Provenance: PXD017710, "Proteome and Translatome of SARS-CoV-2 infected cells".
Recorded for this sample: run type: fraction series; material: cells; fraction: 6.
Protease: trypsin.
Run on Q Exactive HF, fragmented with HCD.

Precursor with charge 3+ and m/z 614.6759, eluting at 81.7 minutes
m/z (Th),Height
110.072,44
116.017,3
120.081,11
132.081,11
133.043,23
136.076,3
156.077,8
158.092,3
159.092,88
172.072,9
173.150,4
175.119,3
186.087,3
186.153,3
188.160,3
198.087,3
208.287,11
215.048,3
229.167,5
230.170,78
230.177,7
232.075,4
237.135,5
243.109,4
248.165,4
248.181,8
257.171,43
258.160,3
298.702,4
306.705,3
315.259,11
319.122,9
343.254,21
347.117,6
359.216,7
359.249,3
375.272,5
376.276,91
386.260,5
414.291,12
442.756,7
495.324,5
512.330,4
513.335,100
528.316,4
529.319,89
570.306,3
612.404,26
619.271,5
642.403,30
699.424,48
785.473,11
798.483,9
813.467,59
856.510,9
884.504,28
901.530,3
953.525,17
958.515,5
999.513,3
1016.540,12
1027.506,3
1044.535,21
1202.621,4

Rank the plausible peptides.
1. [+229.1629]-IADLGNAC[+57.0215]WVHK[+229.1629] (prob. 99%)

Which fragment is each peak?
ion	m/z
y2	513.335
y1	376.276
b3	529.319
W immonium	159.092
intact tag	230.170
b6	813.467
b5	699.424
H immonium	110.072
y2 2+	257.171
b4	642.403
b7	884.504
y3	612.404
C(cam) immonium	133.043
b8	1044.535
b1	343.254
b2	414.291
a8	1016.540
a1	315.259
a6	785.473
int. GN	172.072
a7	856.510
y4	798.483
int. C[+57.0215]W-CO	319.122
int. C[+57.0215]W	347.117
y2-H2O	495.324
int. VH	237.135
y5	958.515
int. GNA	243.109
int. AC[+57.0215]	232.075
int. NA-CO	158.092
b8-NH3	1027.506
y1-NH3	359.249
y3 2+	306.705
int. NA	186.087

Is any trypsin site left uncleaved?
No, none.

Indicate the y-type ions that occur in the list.
y1, y2, y3, y4 and y5.

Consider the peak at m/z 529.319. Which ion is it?
Peak at m/z 529.319, assigned b3: the first 3 residues (IAD), charge 1+.